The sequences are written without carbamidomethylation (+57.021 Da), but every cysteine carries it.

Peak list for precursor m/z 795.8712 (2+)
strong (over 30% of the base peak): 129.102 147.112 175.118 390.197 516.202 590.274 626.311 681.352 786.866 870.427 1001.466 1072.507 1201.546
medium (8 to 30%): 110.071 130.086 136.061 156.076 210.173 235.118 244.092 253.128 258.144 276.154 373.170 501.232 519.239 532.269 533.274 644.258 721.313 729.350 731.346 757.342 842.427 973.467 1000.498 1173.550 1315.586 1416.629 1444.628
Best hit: ERDDQLLMAENEK (confident, 99%)
PTMs: none
Formula: C64H107N19O26S
Calculated monoisotopic mass: 1589.7355 Da
Mass error: -4.8 ppm
Share of listed intensity explained: 70%
Backbone bonds with an ion: 10 of 12
From protein: Rootletin-like isoform X1 (LOC116290534, A0A6P8HCS5)
Neutral mass: 1589.728 Da
Peak identities: 129.10: y1-H2O, 130.09: y1-NH3, 147.11: y1, 244.09: internal DQ, 258.14: y2-H2O, 276.15: y2, 373.17: y3-NH3, 390.20: y3, 501.23: b8^2, 516.20: b4, 519.24: y4, 590.27: y5, 644.26: b5, 721.31: y6, 729.35: a6, 731.35: y12^2, 757.34: b6, 786.87: precursor-H2O^2, 842.43: a7, 870.43: b7, 973.47: a8, 1001.47: b8, 1072.51: b9, 1173.55: y10-NH3, 1201.55: b10, 1315.59: b11, 1416.63: a12, 1444.63: b12

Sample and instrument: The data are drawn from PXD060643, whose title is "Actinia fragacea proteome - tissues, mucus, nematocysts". The sample was obtained from Actinia fragacea. Conditions of this sample: extract: SDT buffer protein extract, trypsin digest. Enzyme used for proteolysis: trypsin. Data acquired on Q Exactive HF.